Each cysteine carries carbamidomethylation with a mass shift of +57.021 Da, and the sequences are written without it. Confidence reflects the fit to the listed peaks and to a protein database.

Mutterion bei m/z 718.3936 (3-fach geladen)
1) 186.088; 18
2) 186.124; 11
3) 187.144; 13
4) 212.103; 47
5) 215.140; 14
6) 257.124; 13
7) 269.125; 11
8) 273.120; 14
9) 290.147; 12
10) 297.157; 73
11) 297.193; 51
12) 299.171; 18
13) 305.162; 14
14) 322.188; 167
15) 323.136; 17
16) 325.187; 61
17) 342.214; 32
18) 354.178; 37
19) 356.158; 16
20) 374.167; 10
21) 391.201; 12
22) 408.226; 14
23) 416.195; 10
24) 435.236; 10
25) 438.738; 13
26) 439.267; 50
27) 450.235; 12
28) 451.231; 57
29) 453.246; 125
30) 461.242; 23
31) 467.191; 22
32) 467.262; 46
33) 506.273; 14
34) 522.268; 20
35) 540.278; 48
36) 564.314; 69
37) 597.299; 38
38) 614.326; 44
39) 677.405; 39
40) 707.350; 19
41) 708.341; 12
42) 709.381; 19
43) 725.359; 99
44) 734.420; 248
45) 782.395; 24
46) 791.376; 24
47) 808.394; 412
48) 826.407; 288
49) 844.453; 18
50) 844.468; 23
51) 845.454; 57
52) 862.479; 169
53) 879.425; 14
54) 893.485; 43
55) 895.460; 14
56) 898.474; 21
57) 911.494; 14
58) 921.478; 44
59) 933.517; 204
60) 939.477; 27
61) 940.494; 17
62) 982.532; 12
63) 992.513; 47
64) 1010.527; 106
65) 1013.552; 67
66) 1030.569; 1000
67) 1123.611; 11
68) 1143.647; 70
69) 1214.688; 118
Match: PGGLQSGQTIALPAQGLIEFR
Est. probability: 99%
Other candidates: none in contention
Modified residues: none
Formula: C96H157N27O29
Mass error: -2.4 ppm
Explained intensity: 86%
Cleavages seen: 17 of 20
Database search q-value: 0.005
Protein: Transcriptional regulator protein Pur-beta (PURB, Q96QR8)
Location: 163-183
Organism: Homo sapiens
Measured neutral mass: 2152.159 Da
Termini: one end was not made by the enzyme
Order not shown by the fragments: P1-G3, F20-R21
Interpreted peaks: 186.09 = int(GQ), 187.14 = int(TI-CO), 212.10 = b3, 215.14 = int(TI), 257.12 = int(AQG), 273.12 = int(QSG), 297.16 = int(PAQ), 297.19 = a4, 299.17 = int(GLQ), 305.16 = y2-NH3, 322.19 = y2, 325.19 = b4, 354.18 = int(PAQG), 374.17 = int(SGQT), 435.24 = b5-H2O, 451.23 = y3, 453.25 = b5, 467.26 = y8++, 522.27 = b6-H2O, 540.28 = b6, 564.31 = y4, 597.30 = b7, 677.41 = y5, 707.35 = b8-H2O, 725.36 = b8, 734.42 = y6, 808.39 = b9-H2O, 826.41 = b9, 844.47 = y7-H2O, 845.45 = y7-NH3, 862.48 = y7, 921.48 = b10-H2O, 933.52 = y8, 982.53 = a11, 992.51 = b11-H2O, 1010.53 = b11, 1030.57 = y9, 1123.61 = b12, 1143.65 = y10, 1214.69 = y11

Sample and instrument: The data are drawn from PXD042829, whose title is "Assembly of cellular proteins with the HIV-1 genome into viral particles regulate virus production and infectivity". Organism of origin: Homo sapiens. Recorded for this sample: strain: Jurkat Flp-In T-REx; material: GFP-trap immunoprecipitate from cell lysate. The proteins underwent trypsin digestion. Measured on Q Exactive. Note that fragments of known charge are reported as if singly charged.